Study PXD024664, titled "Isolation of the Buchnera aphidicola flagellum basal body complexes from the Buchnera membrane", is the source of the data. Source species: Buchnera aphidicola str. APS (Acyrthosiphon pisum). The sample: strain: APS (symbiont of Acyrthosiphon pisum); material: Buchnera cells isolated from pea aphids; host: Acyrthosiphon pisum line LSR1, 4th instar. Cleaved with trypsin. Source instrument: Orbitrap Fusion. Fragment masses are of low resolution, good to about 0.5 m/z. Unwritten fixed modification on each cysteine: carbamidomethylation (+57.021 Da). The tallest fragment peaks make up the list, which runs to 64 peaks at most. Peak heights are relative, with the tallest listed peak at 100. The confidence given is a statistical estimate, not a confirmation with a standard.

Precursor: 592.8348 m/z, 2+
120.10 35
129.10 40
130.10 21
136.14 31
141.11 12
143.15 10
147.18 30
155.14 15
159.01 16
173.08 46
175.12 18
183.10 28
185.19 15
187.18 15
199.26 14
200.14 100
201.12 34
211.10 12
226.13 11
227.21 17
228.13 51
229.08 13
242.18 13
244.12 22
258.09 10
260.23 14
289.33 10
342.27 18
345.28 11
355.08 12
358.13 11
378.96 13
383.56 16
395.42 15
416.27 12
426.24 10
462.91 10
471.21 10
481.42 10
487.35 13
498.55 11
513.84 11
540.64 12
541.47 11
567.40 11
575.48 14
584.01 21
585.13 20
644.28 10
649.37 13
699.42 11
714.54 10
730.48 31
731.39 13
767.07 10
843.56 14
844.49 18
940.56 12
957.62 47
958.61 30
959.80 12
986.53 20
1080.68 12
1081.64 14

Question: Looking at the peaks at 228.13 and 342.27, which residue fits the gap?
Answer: Measured gap 114.14 versus residue mass 114.04: a match to asparagine (N).

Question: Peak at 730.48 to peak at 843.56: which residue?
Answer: The distance between the peaks is 113.08, which fits the residue mass of leucine or isoleucine (L/I), 113.08.

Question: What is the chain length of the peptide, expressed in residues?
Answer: 10 amino acid residues.

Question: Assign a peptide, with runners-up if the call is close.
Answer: NLNINENIIK - very strong

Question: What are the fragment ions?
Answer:
- a2, 200.14
- b2, 228.13
- y8, 957.62
- y1-H2O, 129.10
- y6, 730.48
- y1, 147.18
- y8 isotope, 958.61
- parent-H2O^2+, 584.01
- b3, 342.27
- y7, 843.56
- y2, 260.23
- y6 isotope, 731.39
- y2-H2O, 242.18
- y4, 487.35
- y8-NH3, 940.56
- b2-NH3, 211.10

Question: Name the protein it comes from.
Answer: Transcription termination/antitermination protein NusA (nusA, P57459), residues 362 to 371.